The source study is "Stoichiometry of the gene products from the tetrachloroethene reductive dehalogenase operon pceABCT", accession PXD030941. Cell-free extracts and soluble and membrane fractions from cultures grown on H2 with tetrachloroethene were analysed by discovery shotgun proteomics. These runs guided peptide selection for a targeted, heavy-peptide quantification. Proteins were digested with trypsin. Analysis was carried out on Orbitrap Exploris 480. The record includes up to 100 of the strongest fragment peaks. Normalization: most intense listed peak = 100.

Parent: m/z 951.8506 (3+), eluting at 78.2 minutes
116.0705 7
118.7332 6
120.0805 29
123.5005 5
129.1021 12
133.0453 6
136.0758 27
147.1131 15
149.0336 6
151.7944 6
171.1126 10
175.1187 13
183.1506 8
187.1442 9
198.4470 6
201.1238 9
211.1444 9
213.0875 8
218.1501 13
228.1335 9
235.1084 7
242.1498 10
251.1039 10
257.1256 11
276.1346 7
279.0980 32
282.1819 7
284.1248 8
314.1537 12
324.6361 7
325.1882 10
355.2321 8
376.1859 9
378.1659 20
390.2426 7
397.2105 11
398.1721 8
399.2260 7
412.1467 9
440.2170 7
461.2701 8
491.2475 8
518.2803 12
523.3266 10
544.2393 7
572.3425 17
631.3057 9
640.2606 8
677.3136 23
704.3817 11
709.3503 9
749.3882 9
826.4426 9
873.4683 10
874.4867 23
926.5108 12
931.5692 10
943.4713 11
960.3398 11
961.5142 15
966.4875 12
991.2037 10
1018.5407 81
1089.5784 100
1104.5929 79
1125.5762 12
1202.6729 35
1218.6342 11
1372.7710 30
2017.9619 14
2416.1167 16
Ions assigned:
147.1131	y(1)
518.2803	y(4)
704.3817	y(6)
874.4867	y(8)
961.5142	y(9)
1018.5407	y(10)
1089.5784	y(11)
1202.6729	y(12)
1372.7710	y(14)
201.1238	b(2)
826.4426	b(9)
1125.5762	b(12)
129.1021	y(1)-H2O
314.1537	b(3)-H2O
228.1335	int. GGI
242.1498	int. AAV
282.1819	int. APL
355.2321	int. GLIA
523.3266	int. PLAAAV
Hits:
1. ISMAPLAAAVAEEGGIGLIAGSGLSVEELK, probability 90%
Theoretical neutral mass: 2852.5205 Da
Error: +3.3 ppm
Share of listed intensity explained: 40%
Bonds covered: 12 of 29
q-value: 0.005
Measured neutral mass: 2852.530 Da